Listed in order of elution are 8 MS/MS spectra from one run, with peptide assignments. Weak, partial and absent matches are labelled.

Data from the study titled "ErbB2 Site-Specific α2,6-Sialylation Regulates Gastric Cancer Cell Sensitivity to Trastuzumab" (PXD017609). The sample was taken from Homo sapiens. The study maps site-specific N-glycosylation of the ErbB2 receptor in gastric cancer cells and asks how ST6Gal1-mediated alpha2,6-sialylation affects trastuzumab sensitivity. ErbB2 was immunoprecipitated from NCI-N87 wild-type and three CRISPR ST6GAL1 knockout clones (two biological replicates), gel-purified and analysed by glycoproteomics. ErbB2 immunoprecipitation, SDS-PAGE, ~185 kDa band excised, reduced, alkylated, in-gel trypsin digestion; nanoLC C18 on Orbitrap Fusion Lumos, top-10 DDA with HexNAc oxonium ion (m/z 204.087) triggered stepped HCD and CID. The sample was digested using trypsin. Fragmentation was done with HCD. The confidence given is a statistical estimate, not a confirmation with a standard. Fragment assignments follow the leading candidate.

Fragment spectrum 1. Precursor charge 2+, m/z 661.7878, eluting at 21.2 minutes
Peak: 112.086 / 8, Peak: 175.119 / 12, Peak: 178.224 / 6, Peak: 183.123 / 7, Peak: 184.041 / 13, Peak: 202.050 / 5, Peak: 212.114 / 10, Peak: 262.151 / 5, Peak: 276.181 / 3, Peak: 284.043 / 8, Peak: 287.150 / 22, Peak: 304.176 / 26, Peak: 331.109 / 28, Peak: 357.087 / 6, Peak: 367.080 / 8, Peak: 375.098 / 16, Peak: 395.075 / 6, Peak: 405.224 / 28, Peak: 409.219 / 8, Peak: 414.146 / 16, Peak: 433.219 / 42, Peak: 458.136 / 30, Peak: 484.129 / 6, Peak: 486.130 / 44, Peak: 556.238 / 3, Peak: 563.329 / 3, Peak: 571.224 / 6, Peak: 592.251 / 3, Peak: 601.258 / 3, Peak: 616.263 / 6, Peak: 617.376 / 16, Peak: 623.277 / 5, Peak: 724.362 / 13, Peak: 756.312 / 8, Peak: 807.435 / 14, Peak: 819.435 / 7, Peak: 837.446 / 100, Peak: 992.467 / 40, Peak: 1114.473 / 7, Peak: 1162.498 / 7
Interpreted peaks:
112.09: imm. R-NH3
175.12: y1
262.15: y2
276.18: a2
287.15: b2-NH3
304.18: b2
409.22: y3
458.14: a3
486.13: b3
724.36: y6
819.44: y7-H2O
837.45: y7
First choice: FRELVSEFSR and an iron(III) ion in place of three protons (+52.911 Da), position not fixed by the fragments (prob. 90%)

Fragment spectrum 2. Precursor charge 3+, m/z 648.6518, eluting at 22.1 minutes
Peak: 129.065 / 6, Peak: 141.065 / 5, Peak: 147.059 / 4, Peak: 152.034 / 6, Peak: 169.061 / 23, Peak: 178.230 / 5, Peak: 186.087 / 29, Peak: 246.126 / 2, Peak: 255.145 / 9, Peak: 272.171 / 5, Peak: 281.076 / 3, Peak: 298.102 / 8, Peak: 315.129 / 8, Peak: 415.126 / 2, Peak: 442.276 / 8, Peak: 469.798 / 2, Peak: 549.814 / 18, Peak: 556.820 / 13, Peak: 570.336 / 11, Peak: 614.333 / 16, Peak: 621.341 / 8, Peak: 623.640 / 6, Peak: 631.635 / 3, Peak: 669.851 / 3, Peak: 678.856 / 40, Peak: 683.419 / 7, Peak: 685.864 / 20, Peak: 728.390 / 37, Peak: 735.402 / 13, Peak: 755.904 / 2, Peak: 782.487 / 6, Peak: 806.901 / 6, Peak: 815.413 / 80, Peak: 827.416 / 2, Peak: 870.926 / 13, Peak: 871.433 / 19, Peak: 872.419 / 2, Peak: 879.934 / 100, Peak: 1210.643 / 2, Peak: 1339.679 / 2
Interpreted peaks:
169.06: b2-NH3
186.09: b2
255.15: y2-NH3
272.17: y2
298.10: b3-NH3
315.13: b3
442.28: y4
469.80: y8++
549.81: y9++
570.34: y5
614.33: y10++
683.42: y6
685.86: y11++
735.40: y12++
782.49: y7
806.90: y13-NH3++
815.41: y13++
870.93: y14-H2O++
871.43: y14-H2O++ isotope
879.93: y14++
1210.64: y10-NH3
First choice: GQEC[+57.0215]VE[+14.0157]EC[+57.0215]RVLQGLPR (prob. 60%); or GQEC[+57.0215]VEE[+14.0157]C[+57.0215]RVLQGLPR (prob. 15%)
The site of the modification is ambiguous.

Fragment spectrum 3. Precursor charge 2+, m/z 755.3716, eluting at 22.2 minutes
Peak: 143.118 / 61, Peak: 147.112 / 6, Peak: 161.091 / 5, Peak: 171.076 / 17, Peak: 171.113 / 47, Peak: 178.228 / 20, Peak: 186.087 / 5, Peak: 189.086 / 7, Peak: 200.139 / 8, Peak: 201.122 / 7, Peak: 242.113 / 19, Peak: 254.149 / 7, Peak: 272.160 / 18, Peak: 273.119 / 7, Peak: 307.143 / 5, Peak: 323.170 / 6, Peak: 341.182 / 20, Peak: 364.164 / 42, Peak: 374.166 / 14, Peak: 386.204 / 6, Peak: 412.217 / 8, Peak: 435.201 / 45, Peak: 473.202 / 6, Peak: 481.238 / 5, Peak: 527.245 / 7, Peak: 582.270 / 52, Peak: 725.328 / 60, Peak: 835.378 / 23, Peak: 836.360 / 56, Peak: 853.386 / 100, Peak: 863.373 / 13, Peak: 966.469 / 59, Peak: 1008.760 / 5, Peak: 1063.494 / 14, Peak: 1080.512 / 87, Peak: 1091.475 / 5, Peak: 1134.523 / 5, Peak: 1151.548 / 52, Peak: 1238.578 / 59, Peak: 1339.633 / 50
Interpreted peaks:
143.12: a2
147.11: y1
161.09: int. TS-CO
171.08: int. TS-H2O
171.11: b2
186.09: int. AN
189.09: int. TS
201.12: int. VT
254.15: b3-H2O
272.16: b3
273.12: int. SAN
307.14: y2
341.18: b4-H2O
364.16: y3
374.17: int. TSAN
386.20: int. SANI
412.22: b5-H2O
435.20: y4
527.25: b6-NH3
582.27: y5
725.33: y6
835.38: y7-H2O
836.36: y7-NH3
853.39: y7
966.47: y8
1063.49: y9-NH3
1080.51: y9
1134.52: y10-NH3
1151.55: y10
1238.58: y11
1339.63: y12
First choice: AVTSANIQE[+14.0157]FAGC[+57.0215]K (prob. 90%)
Order not fixed by the main ion series: A1-V2

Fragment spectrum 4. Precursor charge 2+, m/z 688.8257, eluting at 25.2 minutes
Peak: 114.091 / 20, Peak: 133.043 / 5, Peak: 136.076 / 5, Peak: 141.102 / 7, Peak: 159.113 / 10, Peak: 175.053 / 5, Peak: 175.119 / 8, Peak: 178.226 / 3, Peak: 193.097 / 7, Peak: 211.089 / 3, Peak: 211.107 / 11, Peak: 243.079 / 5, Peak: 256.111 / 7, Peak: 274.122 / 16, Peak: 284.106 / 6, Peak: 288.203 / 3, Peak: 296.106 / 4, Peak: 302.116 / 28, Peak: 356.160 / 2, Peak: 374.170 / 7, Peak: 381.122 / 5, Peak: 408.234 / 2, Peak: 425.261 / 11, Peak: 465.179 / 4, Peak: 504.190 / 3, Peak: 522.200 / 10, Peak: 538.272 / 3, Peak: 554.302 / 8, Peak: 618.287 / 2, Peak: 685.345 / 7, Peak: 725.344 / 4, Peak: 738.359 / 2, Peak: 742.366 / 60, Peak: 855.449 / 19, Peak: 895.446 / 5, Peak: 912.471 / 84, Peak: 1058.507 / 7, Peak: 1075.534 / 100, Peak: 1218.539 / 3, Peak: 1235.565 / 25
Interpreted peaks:
114.09: a1
133.04: imm. C(cam)
136.08: imm. Y
175.12: y1
274.12: a2
284.11: b2-H2O
288.20: y2
302.12: b2
381.12: int. C[+57.0215]YG
408.23: y3-NH3
425.26: y3
465.18: b3
504.19: b4-H2O
522.20: b4
538.27: y9++
554.30: y4
618.29: y10++
685.35: y5
725.34: y6-NH3
742.37: y6
855.45: y7
895.45: y8-NH3
912.47: y8
1058.51: y9-NH3
1075.53: y9
1218.54: y10-NH3
1235.57: y10
First choice: [+42.0106]-VC[+57.0215]YGLGMEHLR (prob. 80%)

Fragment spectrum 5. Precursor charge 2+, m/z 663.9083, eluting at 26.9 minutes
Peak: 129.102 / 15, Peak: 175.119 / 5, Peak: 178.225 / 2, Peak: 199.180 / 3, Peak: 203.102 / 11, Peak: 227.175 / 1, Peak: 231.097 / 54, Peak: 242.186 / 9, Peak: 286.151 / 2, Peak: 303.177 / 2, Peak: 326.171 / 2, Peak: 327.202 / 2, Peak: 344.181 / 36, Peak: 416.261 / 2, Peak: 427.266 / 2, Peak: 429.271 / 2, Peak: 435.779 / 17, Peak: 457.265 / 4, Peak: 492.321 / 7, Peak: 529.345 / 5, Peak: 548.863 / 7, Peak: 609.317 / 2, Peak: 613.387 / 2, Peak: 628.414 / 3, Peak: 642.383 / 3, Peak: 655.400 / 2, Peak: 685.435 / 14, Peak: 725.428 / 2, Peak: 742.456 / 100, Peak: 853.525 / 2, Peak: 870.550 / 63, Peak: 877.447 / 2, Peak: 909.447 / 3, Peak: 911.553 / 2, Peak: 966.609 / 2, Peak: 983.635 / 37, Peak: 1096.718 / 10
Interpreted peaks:
175.12: y1
199.18: int. IL-CO
203.10: a2
227.18: int. IL
231.10: b2
242.19: int. LK
286.15: y2-NH3
303.18: y2
326.17: b3-H2O
327.20: int. GGVL
344.18: b3
416.26: y3
427.27: y8-NH3++
429.27: a4
435.78: y8++
457.27: b4
492.32: y9++
529.35: y4
548.86: y10++
613.39: y11++
628.41: y5
642.38: b6
655.40: p-NH3++
685.44: y6
725.43: y7-NH3
742.46: y7
853.53: y8-NH3
870.55: y8
911.55: b9
966.61: y9-NH3
983.64: y9
1096.72: y10
First choice: TEILKGGVLIQR (prob. 99%)
Order not fixed by the main ion series: none

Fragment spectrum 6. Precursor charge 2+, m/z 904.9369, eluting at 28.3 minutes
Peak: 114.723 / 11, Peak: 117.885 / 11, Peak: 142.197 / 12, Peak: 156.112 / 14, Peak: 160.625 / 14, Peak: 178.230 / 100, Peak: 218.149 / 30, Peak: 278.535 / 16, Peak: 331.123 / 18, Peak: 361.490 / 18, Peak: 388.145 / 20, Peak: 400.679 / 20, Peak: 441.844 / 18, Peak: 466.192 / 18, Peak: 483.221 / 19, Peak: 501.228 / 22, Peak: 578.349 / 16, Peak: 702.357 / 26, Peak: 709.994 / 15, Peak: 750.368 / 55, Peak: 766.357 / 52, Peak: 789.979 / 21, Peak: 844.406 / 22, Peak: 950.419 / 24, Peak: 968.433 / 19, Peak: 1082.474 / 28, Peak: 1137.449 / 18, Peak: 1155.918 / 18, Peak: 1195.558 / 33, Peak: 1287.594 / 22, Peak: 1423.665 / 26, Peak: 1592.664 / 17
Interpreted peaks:
218.15: y2
331.12: int. SQD
388.15: int. GSQD
483.22: b5-H2O
501.23: b5
750.37: y6
968.43: y7
1082.47: y8
1195.56: y9
1423.67: y11
First choice: LGSQDLLNW[+31.9898]C[+57.0215]MQIAK (prob. 85%)
Order not fixed by the main ion series: L1-Q4, C10-I13, A14-K15

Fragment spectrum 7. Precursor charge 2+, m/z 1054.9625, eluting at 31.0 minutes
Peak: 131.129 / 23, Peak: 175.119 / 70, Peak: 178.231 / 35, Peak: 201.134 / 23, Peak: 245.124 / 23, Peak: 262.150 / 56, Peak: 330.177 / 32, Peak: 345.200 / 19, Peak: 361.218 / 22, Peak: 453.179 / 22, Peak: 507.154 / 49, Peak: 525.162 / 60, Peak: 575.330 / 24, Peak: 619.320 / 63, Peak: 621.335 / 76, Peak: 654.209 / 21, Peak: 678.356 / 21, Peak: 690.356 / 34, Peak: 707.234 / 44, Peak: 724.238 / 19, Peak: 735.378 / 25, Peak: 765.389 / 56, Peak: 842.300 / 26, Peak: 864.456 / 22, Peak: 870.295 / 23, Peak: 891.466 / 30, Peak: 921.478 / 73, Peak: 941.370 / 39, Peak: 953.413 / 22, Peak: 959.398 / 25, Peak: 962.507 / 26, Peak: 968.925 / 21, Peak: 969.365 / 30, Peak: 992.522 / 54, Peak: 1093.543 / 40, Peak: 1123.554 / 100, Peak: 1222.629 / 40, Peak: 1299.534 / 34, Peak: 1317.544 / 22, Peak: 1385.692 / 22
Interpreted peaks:
175.12: y1
245.12: y2-NH3
262.15: y2
361.22: y3
621.34: y5
690.36: y6-H2O
724.24: b6
765.39: y7
864.46: y8
921.48: y9
992.52: y10
1123.55: y11
1222.63: y12
1385.69: y13
First choice: EILDEAYVMAGVGSPYVSR and an iron(III) ion in place of three protons (+52.911 Da), position not fixed by the fragments (prob. 90%)

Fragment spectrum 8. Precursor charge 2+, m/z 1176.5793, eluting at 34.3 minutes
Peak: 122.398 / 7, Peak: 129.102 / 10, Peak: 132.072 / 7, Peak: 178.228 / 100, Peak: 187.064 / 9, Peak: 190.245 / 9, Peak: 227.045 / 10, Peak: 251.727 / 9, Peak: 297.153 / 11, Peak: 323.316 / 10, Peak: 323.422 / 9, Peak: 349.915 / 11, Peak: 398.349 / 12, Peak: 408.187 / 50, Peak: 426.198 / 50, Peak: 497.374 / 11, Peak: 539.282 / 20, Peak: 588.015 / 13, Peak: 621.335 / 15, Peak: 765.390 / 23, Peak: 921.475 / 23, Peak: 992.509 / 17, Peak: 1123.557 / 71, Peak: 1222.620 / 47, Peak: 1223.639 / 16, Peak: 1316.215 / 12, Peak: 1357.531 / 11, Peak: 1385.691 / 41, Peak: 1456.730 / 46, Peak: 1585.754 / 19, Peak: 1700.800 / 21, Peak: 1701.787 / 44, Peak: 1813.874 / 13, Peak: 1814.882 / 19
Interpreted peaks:
297.15: b3
408.19: b4-H2O
426.20: b4
539.28: b5
621.34: y5
765.39: y7
921.48: y9
992.51: y10
1123.56: y11
1222.62: y12
1385.69: y13
1456.73: y14
1585.75: y15
1700.80: y16
1813.87: y17
1814.88: y17 isotope
First choice: AN[-17.0265]KEILDEAYVMAGVGSPYVSR (prob. 65%)